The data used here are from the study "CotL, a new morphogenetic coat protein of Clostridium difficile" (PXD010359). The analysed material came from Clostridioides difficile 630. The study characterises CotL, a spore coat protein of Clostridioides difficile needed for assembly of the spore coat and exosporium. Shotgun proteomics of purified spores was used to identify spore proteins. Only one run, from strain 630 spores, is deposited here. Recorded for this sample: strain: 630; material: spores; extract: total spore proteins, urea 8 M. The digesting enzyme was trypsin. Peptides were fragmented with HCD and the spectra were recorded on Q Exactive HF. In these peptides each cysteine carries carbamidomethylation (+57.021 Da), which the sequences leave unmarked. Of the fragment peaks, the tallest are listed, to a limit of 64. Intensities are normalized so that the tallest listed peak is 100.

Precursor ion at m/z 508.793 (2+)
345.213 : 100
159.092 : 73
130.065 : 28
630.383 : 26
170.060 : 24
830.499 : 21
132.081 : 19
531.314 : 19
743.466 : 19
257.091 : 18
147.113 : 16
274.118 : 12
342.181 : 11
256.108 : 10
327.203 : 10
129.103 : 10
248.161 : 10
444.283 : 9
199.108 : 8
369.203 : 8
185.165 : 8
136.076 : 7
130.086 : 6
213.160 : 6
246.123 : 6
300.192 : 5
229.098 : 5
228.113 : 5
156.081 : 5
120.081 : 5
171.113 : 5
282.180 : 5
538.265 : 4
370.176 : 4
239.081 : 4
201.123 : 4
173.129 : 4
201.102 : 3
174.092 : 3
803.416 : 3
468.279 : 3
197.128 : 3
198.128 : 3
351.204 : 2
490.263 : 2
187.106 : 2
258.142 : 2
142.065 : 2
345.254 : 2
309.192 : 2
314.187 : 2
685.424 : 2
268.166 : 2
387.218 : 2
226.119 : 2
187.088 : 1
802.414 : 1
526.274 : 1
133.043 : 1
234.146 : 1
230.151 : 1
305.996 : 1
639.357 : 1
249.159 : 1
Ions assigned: 345.213 = y3, 159.092 = imm W, 630.383 = y6, 830.499 = y8, 531.314 = y5, 743.466 = y7, 147.113 = y1, 274.118 = b2, 256.108 = b2-H2O, 327.203 = y3-H2O, 129.103 = y1-H2O, 248.161 = y2, 444.283 = y4, 199.108 = int. PT, 185.165 = int. IV-CO, 130.086 = y1-NH3, 213.160 = int. IV, 246.123 = a2, 300.192 = int. SIV, 171.113 = int. PT-CO, 282.180 = int. SIV-H2O, 201.123 = int. SI, 173.129 = int. SI-CO, 197.128 = int. VP, 187.106 = int. VS, 230.151 = y2-H2O
Match: WSIVSVPTK
Estimated probability: 99%
PTMs: none; Formula: C48H77N11O13; Monoisotopic mass: 1015.5702 Da; Backbone bonds with an ion: 8 of 8; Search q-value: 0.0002; Precursor neutral mass: 1015.571 Da; Order not shown by the fragments: none